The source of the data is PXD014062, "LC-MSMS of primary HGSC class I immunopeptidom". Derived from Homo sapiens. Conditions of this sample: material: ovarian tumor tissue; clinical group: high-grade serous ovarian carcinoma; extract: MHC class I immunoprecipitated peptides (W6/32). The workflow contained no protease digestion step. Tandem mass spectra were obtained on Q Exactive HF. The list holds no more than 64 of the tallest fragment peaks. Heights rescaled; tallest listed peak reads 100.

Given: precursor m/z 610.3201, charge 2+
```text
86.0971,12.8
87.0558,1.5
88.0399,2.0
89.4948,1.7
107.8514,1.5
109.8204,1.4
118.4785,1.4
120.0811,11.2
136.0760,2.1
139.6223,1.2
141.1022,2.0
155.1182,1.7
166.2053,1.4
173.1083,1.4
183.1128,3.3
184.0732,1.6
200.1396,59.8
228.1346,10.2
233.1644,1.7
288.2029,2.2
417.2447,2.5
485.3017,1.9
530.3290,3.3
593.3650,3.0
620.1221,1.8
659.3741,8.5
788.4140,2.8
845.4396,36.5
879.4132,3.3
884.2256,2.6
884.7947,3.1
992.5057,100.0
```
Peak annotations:
imm(L/I)	86.0971
a1+	87.0558
imm(F)	120.0811
a2+	200.1396
b2+	228.1346
y2+	288.2029
y3+	417.2447
y4+	530.3290
y5+	659.3741
y6+	788.4140
y7+	845.4396
y8+	992.5057
Proposed peptide: NIFGEELERL
Assignment confidence: 99%
Mods: none
Source protein: Protein Tob1 (TOB1, P50616)
Taxon: Homo sapiens
Observed mass: 1218.626 Da
Residues the ladder does not order: N1-I2, R9-L10